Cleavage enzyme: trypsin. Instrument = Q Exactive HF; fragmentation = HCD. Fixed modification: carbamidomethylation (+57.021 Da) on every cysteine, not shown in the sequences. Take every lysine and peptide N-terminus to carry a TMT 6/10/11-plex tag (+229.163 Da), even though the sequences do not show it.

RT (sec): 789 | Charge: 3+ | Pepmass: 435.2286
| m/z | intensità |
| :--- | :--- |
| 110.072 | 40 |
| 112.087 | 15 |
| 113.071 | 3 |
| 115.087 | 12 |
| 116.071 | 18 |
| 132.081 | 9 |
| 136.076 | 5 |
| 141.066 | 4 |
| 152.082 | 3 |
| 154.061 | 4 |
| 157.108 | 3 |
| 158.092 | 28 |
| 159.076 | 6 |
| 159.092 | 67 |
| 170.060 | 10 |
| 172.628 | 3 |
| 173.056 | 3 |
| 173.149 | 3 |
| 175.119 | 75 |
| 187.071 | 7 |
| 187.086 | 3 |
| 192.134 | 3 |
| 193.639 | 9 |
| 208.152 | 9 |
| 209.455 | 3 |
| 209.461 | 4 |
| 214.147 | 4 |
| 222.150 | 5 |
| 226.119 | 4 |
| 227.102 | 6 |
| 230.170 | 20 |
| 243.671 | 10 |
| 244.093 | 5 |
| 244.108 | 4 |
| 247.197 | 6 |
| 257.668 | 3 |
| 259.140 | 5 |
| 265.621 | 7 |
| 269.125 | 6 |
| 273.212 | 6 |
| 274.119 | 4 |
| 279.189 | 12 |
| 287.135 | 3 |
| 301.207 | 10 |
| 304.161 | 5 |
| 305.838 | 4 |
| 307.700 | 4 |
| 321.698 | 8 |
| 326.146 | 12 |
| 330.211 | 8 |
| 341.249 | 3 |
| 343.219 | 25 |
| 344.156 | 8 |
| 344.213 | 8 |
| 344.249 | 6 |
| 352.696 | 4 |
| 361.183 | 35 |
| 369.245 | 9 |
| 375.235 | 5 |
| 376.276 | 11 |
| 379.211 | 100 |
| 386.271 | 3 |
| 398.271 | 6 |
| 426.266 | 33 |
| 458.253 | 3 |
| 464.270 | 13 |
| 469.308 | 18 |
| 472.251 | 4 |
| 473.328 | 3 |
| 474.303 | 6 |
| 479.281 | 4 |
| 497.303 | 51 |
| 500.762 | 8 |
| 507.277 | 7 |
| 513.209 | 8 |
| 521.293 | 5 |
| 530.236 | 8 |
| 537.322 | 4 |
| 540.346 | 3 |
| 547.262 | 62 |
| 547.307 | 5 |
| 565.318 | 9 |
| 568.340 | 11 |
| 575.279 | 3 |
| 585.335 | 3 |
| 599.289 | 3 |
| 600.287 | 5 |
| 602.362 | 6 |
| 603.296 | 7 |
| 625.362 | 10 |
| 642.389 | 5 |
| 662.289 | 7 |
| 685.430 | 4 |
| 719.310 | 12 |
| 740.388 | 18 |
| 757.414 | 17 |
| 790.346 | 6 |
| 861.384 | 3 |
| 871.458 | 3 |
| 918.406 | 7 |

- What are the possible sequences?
  1) RGAAGDWGER | 99%

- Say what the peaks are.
  R-NH3 immonium 112.09
y1-H2O 157.11
y1-NH3 158.09
internal GE-CO 159.08
W immonium 159.09
internal GD 173.06
y1 175.12
internal GE 187.07
b1(2+) 193.64
b2(2+) 222.15
tag ion 230.17
internal AGD 244.09
internal WG 244.11
b3(2+) 257.67
y4-NH3(2+) 265.62
y2-NH3 287.14
y2 304.16
b5(2+) 321.70
y3-NH3 344.16
y3 361.18
b6(2+) 379.21
b1 386.27
b2-NH3 426.27
b7(2+) 472.25
b3-NH3 497.30
b8(2+) 500.76
y4-NH3 530.24
y4 547.26
b4-NH3 568.34
b5-NH3 625.36
b5 642.39
y5 662.29
y6 719.31
b6-NH3 740.39
b6 757.41
y7 790.35
y8 861.38
y9 918.41

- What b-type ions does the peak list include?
  b1, b2, b3, b5, b6, b7 and b8.

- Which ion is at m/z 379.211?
  The signal at m/z 379.211 is annotated b6(2+): the first 6 residues (RGAAGD), charge 2+.